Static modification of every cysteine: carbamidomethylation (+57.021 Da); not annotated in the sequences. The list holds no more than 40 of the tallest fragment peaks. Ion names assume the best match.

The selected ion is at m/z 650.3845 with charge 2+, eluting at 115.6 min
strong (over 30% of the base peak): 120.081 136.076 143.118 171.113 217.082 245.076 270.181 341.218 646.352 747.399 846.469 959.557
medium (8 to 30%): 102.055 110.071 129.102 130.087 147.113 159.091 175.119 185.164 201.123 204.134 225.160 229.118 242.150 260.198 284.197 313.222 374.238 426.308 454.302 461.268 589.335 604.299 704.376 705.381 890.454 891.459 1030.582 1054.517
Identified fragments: 129.102 y1-H2O, 130.087 y1-NH3, 143.118 a2, 147.113 y1, 171.113 b2, 201.123 int. VT, 204.134 y2, 270.181 b3, 284.197 int. LVA, 313.222 a4, 341.218 b4, 374.238 y4, 426.308 a5, 454.302 b5, 461.268 y5, 589.335 y7, 646.352 y8, 747.399 y9, 846.469 y10, 959.557 y11, 1030.582 y12
Candidate: GLVALVTGGASGLGK [99%]
Chemical formula: C57H102N16O18
Monoisotopic mass: 1298.7558 Da
Bond coverage: 11 of 14
Protein: 3-hydroxyacyl-CoA dehydrogenase type-2 (ard-1, Q19102)
Species: Caenorhabditis elegans
Observed mass: 1298.754 Da
Residues the ladder does not order: G1-L2, G9-A10, G12-L13

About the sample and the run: The sample material stems from Caenorhabditis elegans. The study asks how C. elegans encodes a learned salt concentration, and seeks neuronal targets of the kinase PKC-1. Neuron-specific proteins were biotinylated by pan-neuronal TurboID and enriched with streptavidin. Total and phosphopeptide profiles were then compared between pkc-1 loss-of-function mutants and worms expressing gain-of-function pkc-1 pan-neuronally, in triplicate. Experimental condition: material: whole animals, neuronal proteins labelled by TurboID; genotype: pkc-1(nj3) loss of function; pan-neuronal TurboID; time: young adult; extract: streptavidin-enriched proteins, total peptides. The peptides come from proteins digested with trypsin. The mass spectrometer used was Q Exactive HF, with HCD as the fragmentation method.